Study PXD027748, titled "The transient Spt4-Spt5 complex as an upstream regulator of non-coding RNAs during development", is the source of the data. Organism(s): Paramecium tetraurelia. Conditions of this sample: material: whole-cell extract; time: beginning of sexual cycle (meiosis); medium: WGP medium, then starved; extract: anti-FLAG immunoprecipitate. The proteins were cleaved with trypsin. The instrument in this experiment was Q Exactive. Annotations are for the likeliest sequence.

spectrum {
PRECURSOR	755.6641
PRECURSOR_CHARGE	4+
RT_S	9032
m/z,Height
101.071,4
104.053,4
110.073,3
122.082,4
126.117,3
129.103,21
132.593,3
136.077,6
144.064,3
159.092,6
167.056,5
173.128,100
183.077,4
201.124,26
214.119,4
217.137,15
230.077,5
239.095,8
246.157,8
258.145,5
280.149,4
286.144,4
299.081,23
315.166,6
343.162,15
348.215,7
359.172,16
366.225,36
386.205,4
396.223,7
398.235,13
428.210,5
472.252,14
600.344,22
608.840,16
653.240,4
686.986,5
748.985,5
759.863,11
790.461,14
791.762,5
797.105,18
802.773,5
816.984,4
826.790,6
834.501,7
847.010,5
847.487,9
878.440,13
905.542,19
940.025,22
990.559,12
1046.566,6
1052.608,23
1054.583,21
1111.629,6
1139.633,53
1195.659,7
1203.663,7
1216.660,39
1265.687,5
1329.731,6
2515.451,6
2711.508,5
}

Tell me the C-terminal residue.
R, that is, arginine.

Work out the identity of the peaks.
246.157 [y2] | 472.252 [y4] | 600.344 [y5] | 878.440 [y7] | 1216.660 [y10] | 608.840 [y10++] | 1329.731 [y11] | 790.461 [y13++] | 847.010 [y14++] | 940.025 [y15++] | 990.559 [y16++] | 1054.583 [y17++] | 1139.633 [y19++] | 1203.663 [y20++] | 802.773 [y20+++] | 201.124 [b2] | 258.145 [b3] | 315.166 [b4] | 1265.687 [b23-H2O++] | 173.128 [a2] | 230.077 [internal GGD] | 343.162 [internal LGGD] | 101.071 [imm Q] | 110.073 [imm H] | 136.077 [imm Y] | 159.092 [imm W]

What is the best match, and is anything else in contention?
  SLGGDLAQGLQTWLHLLPLKYDKPEAR (prob. 99%)

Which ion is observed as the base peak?
The signal at m/z 173.128 is annotated a2: the first 2 residues (SL), charge 1+, minus CO.

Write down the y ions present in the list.
y2, y4, y5, y7, y10, y11, y13, y14, y15, y16, y17, y19 and y20.

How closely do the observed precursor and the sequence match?
m/z (calc) = 755.6645; error = -0.6 ppm.